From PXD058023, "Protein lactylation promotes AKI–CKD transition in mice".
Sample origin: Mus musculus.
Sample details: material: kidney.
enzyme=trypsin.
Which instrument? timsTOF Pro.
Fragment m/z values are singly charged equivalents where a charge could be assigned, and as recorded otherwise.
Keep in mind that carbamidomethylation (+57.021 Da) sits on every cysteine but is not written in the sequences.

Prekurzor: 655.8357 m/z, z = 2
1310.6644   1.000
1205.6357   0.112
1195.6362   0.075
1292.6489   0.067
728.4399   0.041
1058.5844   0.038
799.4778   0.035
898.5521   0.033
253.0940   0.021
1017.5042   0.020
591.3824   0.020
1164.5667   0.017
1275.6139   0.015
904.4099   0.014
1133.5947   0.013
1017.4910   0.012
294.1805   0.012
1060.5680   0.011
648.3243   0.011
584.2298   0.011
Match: DHCVAHK(+56.03)LFK [90%]
Mods: propionylation on K7; Theoretical neutral mass: 1309.6601 Da; Backbone bonds with an ion: 9 of 9; Protein: Cytochrome b-c1 complex subunit 6, mitochondrial (Uqcrh, P99028); Location: 77-86; Organism: Mus musculus; Order taken from the database: none
Annotation: y2 (294.18), y4 (591.38), y5 (728.44), y6 (799.48), y7 (898.55), y8 (1058.58), y9 (1195.64), b2 (253.09), b7 (904.41), b8 (1017.49), b9 (1164.57), precursor (1310.66)